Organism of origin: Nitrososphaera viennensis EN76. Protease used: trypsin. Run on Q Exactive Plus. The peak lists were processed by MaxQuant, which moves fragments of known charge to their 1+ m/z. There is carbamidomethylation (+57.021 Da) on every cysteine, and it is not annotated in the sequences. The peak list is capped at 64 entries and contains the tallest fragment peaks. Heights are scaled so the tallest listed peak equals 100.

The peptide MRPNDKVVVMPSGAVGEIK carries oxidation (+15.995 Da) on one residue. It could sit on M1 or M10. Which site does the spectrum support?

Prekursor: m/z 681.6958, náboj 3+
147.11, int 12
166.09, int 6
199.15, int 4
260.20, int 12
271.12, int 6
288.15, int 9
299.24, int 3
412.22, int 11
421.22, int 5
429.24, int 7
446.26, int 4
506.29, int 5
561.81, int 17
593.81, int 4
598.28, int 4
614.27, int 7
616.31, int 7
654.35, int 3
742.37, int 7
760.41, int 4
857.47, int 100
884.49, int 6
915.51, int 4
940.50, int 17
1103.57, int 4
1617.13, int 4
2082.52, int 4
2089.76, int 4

With the modification at M10, the peptide reads MRPNDKVVVM(+15.99)PSGAVGEIK. The signal assigned to b2 at 288.15, b6 at 742.37 and b8 at 940.50 is compatible with M10 and not with M1.

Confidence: 99%
Ion assignments: 857.47 -> y9, 940.50 -> b8, 260.20 -> y2, 147.11 -> y1, 412.22 -> b7-H2O²⁺, 288.15 -> b2, 742.37 -> b6, 429.24 -> y9²⁺, 614.27 -> b5, 271.12 -> b2-NH3, 421.22 -> b7²⁺, 760.41 -> y8, 593.81 -> b10²⁺, 1103.57 -> y11, 199.15 -> internal VV, 446.26 -> y4